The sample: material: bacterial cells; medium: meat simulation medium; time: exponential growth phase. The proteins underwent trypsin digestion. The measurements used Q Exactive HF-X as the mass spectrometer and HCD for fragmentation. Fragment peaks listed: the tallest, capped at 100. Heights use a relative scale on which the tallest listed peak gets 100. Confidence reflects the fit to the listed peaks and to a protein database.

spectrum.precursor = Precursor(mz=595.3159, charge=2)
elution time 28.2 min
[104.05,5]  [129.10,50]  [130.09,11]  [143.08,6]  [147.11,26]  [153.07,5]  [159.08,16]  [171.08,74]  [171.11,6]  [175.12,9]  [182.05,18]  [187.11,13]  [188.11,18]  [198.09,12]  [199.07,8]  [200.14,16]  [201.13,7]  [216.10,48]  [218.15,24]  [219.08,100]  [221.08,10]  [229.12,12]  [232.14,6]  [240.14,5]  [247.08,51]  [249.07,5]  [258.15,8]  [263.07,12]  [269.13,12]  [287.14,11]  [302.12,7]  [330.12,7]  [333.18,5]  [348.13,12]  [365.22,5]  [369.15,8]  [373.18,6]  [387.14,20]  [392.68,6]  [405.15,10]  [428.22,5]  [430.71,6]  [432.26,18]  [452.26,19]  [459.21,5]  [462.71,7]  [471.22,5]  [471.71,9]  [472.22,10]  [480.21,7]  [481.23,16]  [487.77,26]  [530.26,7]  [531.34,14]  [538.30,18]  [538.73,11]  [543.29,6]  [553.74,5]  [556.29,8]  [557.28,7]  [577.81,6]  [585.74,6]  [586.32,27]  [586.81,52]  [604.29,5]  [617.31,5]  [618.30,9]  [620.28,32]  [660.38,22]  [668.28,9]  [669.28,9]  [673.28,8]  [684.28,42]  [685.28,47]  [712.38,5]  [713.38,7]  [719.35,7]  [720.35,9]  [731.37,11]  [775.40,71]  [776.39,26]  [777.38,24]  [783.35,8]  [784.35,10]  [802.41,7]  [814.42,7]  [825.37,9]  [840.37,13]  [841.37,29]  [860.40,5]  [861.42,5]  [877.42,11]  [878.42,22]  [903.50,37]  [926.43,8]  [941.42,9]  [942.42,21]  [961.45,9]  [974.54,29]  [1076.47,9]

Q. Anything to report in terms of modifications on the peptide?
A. Negative.

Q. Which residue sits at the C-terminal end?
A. Arginine, symbol R.

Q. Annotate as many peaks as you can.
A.
175.12,y1 +R
232.14,y2 +G
432.26,y4 +SL
531.34,y5 +V
660.38,y6 +E
775.40,y7 +D
903.50,y8 +K
452.26,y8^2
974.54,y9 +A
487.77,y9^2
538.30,y10^2 +T
216.10,b2 +NT
287.14,b3 +A
530.26,b5 +KD
198.09,b2-H2O
199.07,b2-NH3
269.13,b3-H2O
188.11,a2
586.32,p-H2O^2
586.81,p-NH3^2
240.14,int. SLG-H2O
258.15,int. SLG
373.18,int. KDE

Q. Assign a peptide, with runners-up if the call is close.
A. {"NTAKDEVSLGR": 0.90}
Likely co-fragmented peptide: DMTGVGM(+15.99)M(+15.99)DAK, charge 2, m/z 594.25; its peaks: y1 147.11, y2 218.15, b2 247.08, y3 333.18, b3 348.13, b4 405.15, y6 684.28, y7 783.35, y8 840.37, y9 941.42